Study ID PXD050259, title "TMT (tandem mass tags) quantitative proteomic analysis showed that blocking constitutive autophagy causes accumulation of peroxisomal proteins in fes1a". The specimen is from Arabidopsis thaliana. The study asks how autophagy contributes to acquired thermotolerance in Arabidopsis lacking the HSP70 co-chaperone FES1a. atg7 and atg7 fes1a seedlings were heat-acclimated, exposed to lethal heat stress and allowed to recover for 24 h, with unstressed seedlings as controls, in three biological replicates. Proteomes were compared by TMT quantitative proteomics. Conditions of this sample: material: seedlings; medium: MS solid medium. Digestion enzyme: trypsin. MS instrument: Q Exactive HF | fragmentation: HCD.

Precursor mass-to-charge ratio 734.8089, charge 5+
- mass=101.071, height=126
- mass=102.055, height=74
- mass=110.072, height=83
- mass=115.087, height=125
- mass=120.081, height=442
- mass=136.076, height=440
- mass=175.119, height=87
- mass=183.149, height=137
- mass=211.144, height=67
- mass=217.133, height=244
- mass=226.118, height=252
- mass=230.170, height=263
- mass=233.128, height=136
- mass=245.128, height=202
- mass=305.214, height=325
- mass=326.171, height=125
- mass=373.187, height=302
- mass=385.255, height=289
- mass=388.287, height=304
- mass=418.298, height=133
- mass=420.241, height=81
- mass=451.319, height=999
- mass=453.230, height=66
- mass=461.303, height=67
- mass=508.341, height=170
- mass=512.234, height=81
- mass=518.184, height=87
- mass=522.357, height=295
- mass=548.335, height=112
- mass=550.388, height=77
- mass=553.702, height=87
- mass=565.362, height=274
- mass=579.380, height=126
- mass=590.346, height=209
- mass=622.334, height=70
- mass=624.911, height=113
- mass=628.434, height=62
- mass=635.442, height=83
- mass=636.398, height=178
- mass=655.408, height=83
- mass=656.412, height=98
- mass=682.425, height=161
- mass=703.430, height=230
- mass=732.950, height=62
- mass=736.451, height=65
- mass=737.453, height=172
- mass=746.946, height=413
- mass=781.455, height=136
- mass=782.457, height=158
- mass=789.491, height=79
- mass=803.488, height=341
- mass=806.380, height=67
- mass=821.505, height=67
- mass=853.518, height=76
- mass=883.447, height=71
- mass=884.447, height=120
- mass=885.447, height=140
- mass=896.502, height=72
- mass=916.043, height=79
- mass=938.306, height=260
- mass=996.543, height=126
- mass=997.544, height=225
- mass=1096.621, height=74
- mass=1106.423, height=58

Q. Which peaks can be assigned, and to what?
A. y1 at 451.32 | y2 at 565.36 | y3 at 636.40 | y4 at 737.45 | b1 at 420.24 | b3 at 590.35 | b4 at 703.43 | b6++ at 624.91 | b7++ at 682.43 | b8++ at 746.95 | b9++ at 803.49 | b11++ at 916.04 | y2-NH3 at 548.34 | internal-PID at 326.17 | internal-PIDAD at 512.23 | Q immonium at 101.07 | E immonium at 102.06 | Y immonium at 136.08 | whole tag at 305.21

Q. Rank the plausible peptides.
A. (tmtpro)-DGLLIK(tmtpro)DELPQPIDADSVNYQTANK(tmtpro) (prob. 99%)

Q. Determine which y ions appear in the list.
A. y1, y2, y3 and y4.

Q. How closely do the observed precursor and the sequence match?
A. The theoretical value, m/z 734.8089, yields a relative error of 0.0 ppm.

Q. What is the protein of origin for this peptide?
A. 4-alpha-glucanotransferase DPE1, chloroplastic/amyloplastic (DPE1, Q9LV91), residues 157 to 181; it is shared, with other genes numbering 2.